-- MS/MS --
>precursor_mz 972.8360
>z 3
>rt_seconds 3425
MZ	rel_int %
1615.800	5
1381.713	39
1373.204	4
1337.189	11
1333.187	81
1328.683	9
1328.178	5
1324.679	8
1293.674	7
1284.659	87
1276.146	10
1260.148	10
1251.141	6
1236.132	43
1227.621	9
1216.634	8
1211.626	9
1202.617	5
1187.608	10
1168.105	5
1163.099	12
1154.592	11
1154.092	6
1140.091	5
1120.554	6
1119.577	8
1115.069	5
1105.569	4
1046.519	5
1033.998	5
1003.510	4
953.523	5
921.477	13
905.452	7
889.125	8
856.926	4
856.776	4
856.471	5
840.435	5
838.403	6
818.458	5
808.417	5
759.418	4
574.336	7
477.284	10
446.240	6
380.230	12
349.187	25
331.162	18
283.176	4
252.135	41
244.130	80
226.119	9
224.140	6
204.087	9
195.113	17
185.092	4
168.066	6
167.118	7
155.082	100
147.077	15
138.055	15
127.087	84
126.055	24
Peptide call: GPPPPPPGKPQGPPPQGGRPQGPPQGQSPQ 90%
PTMs: none | Monoisotopic mass: 2915.4791 Da | Error: +2.4 ppm | Protein: Salivary acidic proline-rich phosphoprotein 1/2 (PRH1, P02810) | Location: 137-166 | Observed mass: 2915.486 Da | Residues the ladder does not order: G1-P2, P7-K9, P10-G12, P15-G22, P23-Q27
Labelled peaks: 155.082 b2+; 1284.659 y26++; 127.087 a2+; 1333.187 y27++; 244.130 y2+; 1236.132 y25++; 252.135 b3+; 1381.713 y28++; 349.187 b4+; 331.162 y3+; 195.113 int. PP; 147.077 y1+; 921.477 y28+++; 380.230 int. PPGK; 1337.189 b28++; 477.284 int. PPPGK; 1276.146 y26-NH3++; 1187.608 y24++; 1227.621 y25-NH3++; 226.119 y2-H2O+; 1328.683 b28-NH3++; 1324.679 y27-NH3++; 889.125 y27+++; 1293.674 b27++; 167.118 int. PP-CO; 574.336 int. PPPPGK; 905.452 y18++; 838.403 y8+; 446.240 b5+; 224.140 a3+; 1615.800 y16+; 1046.519 y21++; 1328.178 b28-H2O++; 856.926 y17++; 1373.204 y28-NH3++; 283.176 int. PGK; 185.092 int. SP

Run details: The material is from Homo sapiens. Conditions of this sample: material: stimulated saliva; extract: LysC and trypsin digest; method: nano-LC C18 reversed phase, Q Exactive HF, top12 DDA HCD. Dissociation method: HCD.